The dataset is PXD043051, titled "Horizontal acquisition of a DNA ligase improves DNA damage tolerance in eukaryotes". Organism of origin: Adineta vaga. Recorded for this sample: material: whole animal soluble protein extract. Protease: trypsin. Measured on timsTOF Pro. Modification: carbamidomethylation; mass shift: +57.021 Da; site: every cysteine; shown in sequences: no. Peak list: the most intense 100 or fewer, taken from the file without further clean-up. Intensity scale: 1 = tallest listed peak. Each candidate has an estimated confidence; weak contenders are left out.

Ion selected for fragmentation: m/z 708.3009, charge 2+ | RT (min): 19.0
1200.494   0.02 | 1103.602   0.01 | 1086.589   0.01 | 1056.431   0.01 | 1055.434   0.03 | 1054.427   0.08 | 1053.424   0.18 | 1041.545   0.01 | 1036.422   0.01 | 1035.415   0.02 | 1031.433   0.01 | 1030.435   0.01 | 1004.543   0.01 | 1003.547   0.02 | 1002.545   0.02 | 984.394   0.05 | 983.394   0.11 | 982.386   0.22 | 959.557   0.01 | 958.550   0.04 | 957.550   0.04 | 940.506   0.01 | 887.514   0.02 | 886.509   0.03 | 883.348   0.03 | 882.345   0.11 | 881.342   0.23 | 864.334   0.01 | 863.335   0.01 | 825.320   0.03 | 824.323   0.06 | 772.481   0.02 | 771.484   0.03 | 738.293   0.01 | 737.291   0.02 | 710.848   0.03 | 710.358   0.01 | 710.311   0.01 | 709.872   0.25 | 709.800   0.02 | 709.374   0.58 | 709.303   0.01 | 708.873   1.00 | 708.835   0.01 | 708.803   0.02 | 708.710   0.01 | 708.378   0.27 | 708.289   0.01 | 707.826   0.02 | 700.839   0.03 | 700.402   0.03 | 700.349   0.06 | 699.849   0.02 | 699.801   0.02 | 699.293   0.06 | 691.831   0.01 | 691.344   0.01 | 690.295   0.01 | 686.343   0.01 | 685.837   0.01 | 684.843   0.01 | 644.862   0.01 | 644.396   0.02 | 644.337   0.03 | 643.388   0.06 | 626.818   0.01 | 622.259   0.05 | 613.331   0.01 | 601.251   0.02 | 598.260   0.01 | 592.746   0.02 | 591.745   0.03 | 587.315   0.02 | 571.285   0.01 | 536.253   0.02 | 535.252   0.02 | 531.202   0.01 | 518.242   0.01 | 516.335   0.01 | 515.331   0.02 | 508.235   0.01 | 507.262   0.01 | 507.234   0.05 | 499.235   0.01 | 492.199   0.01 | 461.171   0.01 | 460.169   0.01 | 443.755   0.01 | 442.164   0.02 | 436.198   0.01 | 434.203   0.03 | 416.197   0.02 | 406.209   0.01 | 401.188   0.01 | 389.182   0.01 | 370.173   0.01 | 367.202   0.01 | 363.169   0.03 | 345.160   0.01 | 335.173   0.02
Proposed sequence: GSAFATGSDDATCR
Est. probability: 99%
Mods: only the fixed ones
Molecular formula: C55H86N18O24S
Calculated mass: 1414.5783 Da
Mass error: +6.3 ppm
Backbone bonds with an ion: 9 of 13
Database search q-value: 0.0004
Measured neutral mass: 1414.587 Da
Fragment annotation:
335.173 a4
345.160 b4-H2O
363.169 b4
406.209 a5
416.197 b5-H2O
434.203 b5
436.198 y3
507.234 y4
508.235 y4+i
535.252 b6
591.745 y11-H2O(2+)
622.259 y5
699.293 prec-H2O(2+)
699.801 prec-H2O(2+)+i
737.291 y6
738.293 y6+i
824.323 y7
825.320 y7+i
863.335 y8-H2O
864.334 y8-H2O+i
881.342 y8
882.345 y8+i
883.348 y8+2i
982.386 y9
983.394 y9+i
984.394 y9+2i
1035.415 y10-H2O
1036.422 y10-H2O+i
1053.424 y10
1054.427 y10+i
1055.434 y10+2i
1056.431 y10+3i
1200.494 y11